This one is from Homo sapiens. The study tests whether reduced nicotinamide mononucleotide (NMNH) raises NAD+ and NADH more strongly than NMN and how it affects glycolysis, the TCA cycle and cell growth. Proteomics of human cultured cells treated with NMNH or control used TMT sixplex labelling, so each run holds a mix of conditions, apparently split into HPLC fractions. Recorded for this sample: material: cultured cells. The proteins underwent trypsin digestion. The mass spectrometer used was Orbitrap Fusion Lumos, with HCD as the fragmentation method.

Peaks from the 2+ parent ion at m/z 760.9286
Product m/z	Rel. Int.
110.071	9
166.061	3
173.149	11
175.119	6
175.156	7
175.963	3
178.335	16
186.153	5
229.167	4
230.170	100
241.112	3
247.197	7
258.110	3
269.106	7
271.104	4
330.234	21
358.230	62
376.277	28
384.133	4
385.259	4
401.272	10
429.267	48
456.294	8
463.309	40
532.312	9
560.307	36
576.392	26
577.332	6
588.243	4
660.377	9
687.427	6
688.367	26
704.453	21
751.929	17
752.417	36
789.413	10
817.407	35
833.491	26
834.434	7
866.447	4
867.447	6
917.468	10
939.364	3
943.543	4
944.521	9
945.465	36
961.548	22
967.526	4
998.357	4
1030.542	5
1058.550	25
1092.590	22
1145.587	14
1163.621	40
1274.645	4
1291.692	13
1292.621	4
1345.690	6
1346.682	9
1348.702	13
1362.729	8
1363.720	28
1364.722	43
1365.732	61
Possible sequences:
1. [+229.1629]-QAMQEQLSK[+229.1629] [99%]
Modifications: a TMT 6/10/11-plex tag on the N-terminus and a TMT 6/10/11-plex tag on K9
Bonds covered: 8 of 8
Fragment matches: y1 = 376.277, y2 = 463.309, y3 = 576.392, y4 = 704.453, y5 = 833.491, y6 = 961.548, y7 = 1092.590, y8 = 1163.621, b1 = 358.230, b2 = 429.267, b3 = 560.307, b4 = 688.367, b5 = 817.407, b6 = 945.465, b7 = 1058.550, b8 = 1145.587, y4-NH3 = 687.427, y6-H2O = 943.543, y6-NH3 = 944.521, a1 = 330.234, a2 = 401.272, a3 = 532.312, a5 = 789.413, a6 = 917.468, prec-H2O^2+ = 751.929, prec-NH3^2+ = 752.417, QE internal = 258.110, whole tag = 230.170